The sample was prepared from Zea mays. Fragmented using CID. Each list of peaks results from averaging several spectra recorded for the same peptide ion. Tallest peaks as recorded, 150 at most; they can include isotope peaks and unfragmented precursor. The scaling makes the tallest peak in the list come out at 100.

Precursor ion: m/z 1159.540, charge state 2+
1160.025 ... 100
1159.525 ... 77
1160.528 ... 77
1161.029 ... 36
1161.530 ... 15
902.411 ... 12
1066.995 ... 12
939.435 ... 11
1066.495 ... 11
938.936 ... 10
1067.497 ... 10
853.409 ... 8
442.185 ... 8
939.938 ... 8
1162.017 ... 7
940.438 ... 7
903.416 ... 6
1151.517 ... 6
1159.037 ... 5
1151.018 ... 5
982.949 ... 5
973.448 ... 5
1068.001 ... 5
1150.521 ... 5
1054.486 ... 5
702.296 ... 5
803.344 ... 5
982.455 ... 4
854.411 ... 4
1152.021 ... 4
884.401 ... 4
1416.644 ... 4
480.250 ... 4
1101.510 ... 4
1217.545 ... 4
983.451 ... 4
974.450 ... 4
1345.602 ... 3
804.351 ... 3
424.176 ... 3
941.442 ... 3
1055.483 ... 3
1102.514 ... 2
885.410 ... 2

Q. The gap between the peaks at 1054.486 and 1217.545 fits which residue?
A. Taking the difference yields 163.059, in agreement with tyrosine (Y), residue mass 163.063.

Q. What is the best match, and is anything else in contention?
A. ADPASPYTVAQYNSPFEFTGR 0.99

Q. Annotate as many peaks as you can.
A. 424.176 is b5-H2O; 442.185 is b5; 480.250 is y4; 702.296 is b7; 803.344 is b8; 804.351 is b8 isotope; 853.409 is y7; 854.411 is y7 isotope; 884.401 is b9-H2O; 885.410 is b9-H2O isotope; 902.411 is b9; 903.416 is b9 isotope; 938.936 is y16++; 939.435 is y16++ isotope; 939.938 is y16++ 2nd isotope; 940.438 is y16++ 3rd isotope; 973.448 is b10; 974.450 is b10 isotope; 982.455 is y17++; 982.949 is y17++ isotope; 983.451 is y17++ 2nd isotope; 1054.486 is y9; 1055.483 is y9 isotope; 1066.495 is y19++; 1066.995 is y19++ isotope; 1067.497 is y19++ 2nd isotope; 1068.001 is y19++ 3rd isotope; 1101.510 is b11; 1102.514 is b11 isotope; 1150.521 is precursor-H2O++; 1151.018 is precursor-H2O++ isotope; 1151.517 is precursor-H2O++ 2nd isotope; 1152.021 is precursor-H2O++ 3rd isotope; 1159.525 is precursor++; 1160.025 is precursor++ isotope; 1160.528 is precursor++ 2nd isotope; 1161.029 is precursor++ 3rd isotope; 1217.545 is y10; 1345.602 is y11; 1416.644 is y12

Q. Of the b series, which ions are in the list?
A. b5, b7, b8, b9, b10 and b11.

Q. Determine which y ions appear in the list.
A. y4, y7, y9, y10, y11, y12, y16, y17 and y19.

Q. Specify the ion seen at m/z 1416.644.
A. m/z: 1416.644 | Ion: y12 | Description: the last 12 residues (AQYNSPFEFTGR), charge 1+